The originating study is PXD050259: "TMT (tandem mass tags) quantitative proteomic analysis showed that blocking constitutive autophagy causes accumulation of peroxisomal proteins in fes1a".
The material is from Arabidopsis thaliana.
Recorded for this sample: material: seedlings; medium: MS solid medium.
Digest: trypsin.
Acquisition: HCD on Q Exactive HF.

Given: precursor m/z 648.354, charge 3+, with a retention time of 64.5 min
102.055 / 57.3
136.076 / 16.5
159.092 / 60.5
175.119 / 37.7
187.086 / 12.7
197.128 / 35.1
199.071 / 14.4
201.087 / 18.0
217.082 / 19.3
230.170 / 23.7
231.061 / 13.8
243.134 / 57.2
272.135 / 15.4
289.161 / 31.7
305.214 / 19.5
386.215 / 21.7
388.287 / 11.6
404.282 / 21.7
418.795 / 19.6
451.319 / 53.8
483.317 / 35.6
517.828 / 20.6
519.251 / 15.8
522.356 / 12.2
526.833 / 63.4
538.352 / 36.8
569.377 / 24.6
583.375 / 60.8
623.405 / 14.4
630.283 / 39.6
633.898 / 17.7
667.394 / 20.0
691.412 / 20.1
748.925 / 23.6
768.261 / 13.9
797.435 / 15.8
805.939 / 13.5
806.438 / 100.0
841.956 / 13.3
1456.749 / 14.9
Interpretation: [TMTpro]-VK[TMTpro]ESLTDDDAEL
Estimated confidence: almost certain, 99%
PTMs: a TMTpro tag on the N-terminus and a TMTpro tag on K2
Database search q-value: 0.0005
Observed mass: 1942.040 Da
Order not fixed by the main ion series: E11-L12
Fragment ions:
102.055 / 57.3 E immonium
136.076 / 16.5 unassigned
159.092 / 60.5 unassigned
175.119 / 37.7 unassigned
187.086 / 12.7 unassigned
197.128 / 35.1 unassigned
199.071 / 14.4 int(ES-H2O)
201.087 / 18.0 int(AE)
217.082 / 19.3 int(ES)
230.170 / 23.7 unassigned
231.061 / 13.8 int(DD)
243.134 / 57.2 y2-H2O
272.135 / 15.4 unassigned
289.161 / 31.7 unassigned
305.214 / 19.5 intact tag
386.215 / 21.7 unassigned
388.287 / 11.6 unassigned
404.282 / 21.7 b1
418.795 / 19.6 b2²⁺
451.319 / 53.8 unassigned
483.317 / 35.6 b3²⁺
517.828 / 20.6 b4-H2O²⁺
519.251 / 15.8 unassigned
522.356 / 12.2 unassigned
526.833 / 63.4 b4²⁺
538.352 / 36.8 unassigned
569.377 / 24.6 unassigned
583.375 / 60.8 b5²⁺
623.405 / 14.4 unassigned
630.283 / 39.6 unassigned
633.898 / 17.7 b6²⁺
667.394 / 20.0 unassigned
691.412 / 20.1 b7²⁺
748.925 / 23.6 b8²⁺
768.261 / 13.9 unassigned
797.435 / 15.8 b9-H2O²⁺
805.939 / 13.5 unassigned
806.438 / 100.0 b9²⁺
841.956 / 13.3 b10²⁺
1456.749 / 14.9 unassigned